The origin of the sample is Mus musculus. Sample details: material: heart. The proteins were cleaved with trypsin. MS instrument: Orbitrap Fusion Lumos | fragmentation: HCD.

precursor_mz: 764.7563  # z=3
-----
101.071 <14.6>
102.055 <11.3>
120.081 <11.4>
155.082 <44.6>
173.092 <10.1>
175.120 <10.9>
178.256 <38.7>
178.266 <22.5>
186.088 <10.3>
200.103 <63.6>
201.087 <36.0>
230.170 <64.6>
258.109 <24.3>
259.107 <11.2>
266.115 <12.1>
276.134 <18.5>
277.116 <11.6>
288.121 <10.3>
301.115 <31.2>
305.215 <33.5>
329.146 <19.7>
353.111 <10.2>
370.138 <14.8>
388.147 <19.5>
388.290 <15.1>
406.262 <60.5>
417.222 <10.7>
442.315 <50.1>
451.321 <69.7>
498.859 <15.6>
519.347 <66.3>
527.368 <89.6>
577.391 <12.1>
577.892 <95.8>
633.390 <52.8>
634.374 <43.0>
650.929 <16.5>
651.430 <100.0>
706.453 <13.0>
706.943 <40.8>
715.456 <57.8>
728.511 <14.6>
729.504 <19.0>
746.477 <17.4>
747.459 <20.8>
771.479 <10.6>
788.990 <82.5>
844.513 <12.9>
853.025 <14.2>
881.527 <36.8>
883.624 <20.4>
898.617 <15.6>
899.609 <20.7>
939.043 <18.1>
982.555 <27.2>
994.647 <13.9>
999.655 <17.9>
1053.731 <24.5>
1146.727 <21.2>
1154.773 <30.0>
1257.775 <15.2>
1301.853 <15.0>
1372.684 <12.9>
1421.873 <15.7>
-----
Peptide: AGAESDGQFQFTGIK(tmtpro)K(tmtpro), probability 99%
Chemical formula: C90[13C]14H164N22[15N]4O31
Calculated monoisotopic mass: 2291.2407 Da
Mass error: +2.8 ppm
Explained intensity: 61%
Neutral mass: 2291.247 Da
Fragment annotation: 451.321 (y1), 883.624 (y2), 442.315 (y2++), 498.859 (y3++), 1053.731 (y4), 527.368 (y4++), 1154.773 (y5), 577.892 (y5++), 1301.853 (y6), 651.430 (y6++), 715.456 (y7++), 788.990 (y8++), 853.025 (y9++), 881.527 (y10++), 939.043 (y11++), 982.555 (y12++), 200.103 (b3), 329.146 (b4), 706.453 (y7-H2O++), 706.943 (y7-NH3++), 844.513 (y9-NH3++), 101.071 (a2), 173.092 (internal AE-CO), 186.088 (internal GQ), 201.087 (internal AE), 258.109 (internal GAE), 276.134 (internal QF), 288.121 (internal AES), 301.115 (internal DGQ), 388.147 (internal SDGQ), 102.055 (immonium E), 120.081 (immonium F), 305.215 (tag ion)